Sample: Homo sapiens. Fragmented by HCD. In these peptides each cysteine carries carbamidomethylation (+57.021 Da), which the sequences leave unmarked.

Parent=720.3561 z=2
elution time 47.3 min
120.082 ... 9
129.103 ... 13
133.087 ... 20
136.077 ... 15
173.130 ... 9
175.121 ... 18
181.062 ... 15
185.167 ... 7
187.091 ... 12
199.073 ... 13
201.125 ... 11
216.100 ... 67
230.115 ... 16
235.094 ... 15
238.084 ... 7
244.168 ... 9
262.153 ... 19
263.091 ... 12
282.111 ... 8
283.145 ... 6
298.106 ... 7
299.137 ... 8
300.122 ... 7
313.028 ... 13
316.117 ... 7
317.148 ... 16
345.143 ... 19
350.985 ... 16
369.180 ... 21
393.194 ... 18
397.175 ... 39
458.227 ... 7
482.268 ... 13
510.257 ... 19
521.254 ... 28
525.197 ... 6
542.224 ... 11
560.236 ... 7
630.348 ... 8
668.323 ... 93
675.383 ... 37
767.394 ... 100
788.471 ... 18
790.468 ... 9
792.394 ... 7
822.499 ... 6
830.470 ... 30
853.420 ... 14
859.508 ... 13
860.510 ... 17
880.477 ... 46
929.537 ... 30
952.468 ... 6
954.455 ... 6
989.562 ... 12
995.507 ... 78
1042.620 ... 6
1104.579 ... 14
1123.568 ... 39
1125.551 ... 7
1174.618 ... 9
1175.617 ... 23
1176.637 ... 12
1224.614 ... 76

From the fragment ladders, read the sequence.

With m/z 720.3561 and charge 2+, the precursor has a neutral mass of 1438.698 Da.

In the y series, reading runs from the C-terminus and begins at water plus a proton (19.018):
y1 175.121: +156.103 = R
y2 262.153: +87.032 = S
y3 393.194: +131.041 = M
y4 521.254: +128.060 = Q
y5 668.323: +147.069 = F
y6 767.394: +99.071 = V
y7 880.477: +113.083 = L/I
y8 995.507: +115.030 = D
y9 1123.568: +128.061 = Q
y10 1224.614: +101.046 = T
Gap from the last y ion to MH+: 215.09 = a gap that may be N + T, or Q + S (this step gives no order)

b series, N-terminal end first, starting from the mass of a proton (1.007):
b2 216.100: +215.093 = a gap that may be N + T, or Q + S (this step gives no order)
b3 317.148: +101.048 = T
b5 560.236: +243.088 = a gap that may be D + Q, or E + N, or G + W (this step gives no order)

What the steps support is (215.093 Da)TQDLVFQMSR; they leave the rest open. L stands for leucine or isoleucine, which have the same mass.

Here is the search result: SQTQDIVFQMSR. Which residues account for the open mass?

SQ accounts for the 215.093 gap (calc. 215.091).
Calculated mass 1438.687 Da; observed 1438.698 Da.

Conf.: almost certain
Fragment annotation:
* 175.121 = y1
* 262.153 = y2
* 393.194 = y3
* 521.254 = y4
* 668.323 = y5
* 767.394 = y6
* 880.477 = y7
* 995.507 = y8
* 1123.568 = y9
* 1224.614 = y10
* 216.100 = b2
* 317.148 = b3
* 560.236 = b5
* 199.073 = b2-17
* 299.137 = b3-18
* 300.122 = b3-17
* 542.224 = b5-18
* 230.115 = int QT
* 345.143 = int TQD
* 458.227 = int TQDI
* 120.082 = imm(F)